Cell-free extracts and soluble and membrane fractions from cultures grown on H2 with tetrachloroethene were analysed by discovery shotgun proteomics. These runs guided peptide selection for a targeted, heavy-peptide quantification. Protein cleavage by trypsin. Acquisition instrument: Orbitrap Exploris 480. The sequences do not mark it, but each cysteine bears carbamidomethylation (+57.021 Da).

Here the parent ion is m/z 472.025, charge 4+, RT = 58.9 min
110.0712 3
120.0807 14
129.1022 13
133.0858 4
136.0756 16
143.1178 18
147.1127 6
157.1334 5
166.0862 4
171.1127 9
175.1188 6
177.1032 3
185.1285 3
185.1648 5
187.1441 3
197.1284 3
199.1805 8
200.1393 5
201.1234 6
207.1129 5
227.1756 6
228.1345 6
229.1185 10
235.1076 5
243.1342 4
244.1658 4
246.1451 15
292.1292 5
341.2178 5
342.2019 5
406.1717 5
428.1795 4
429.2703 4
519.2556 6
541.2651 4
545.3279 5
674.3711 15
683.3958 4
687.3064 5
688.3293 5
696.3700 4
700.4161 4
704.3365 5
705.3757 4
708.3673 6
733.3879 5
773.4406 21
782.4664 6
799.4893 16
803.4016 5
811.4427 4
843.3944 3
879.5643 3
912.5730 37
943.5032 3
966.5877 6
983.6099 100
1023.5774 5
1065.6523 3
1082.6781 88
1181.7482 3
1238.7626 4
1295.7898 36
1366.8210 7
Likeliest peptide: YQNLAGGVVAIVSGRKPR
Conf.: high
PTMs: none
Calculated mass: 1884.0694 Da
Matched intensity: 65%
Measured neutral mass: 1884.071 Da
Assignments:
* 136.08 = immonium Y
* 143.12 = internal VA-CO
* 157.13 = internal LA-CO
* 171.11 = internal VA
* 175.12 = y1
* 185.13 = internal LA
* 200.14 = internal NL-CO
* 228.13 = internal NL
* 292.13 = b2
* 342.20 = y6-NH3++
* 406.17 = b3
* 519.26 = b4
* 683.40 = y6-NH3
* 687.31 = b7-NH3
* 700.42 = y6
* 704.34 = b7
* 782.47 = y7-NH3
* 799.49 = y7
* 803.40 = b8
* 912.57 = y8
* 966.59 = y9-NH3
* 983.61 = y9
* 1065.65 = y10-NH3
* 1082.68 = y10
* 1181.75 = y11
* 1238.76 = y12
* 1295.79 = y13
* 1366.82 = y14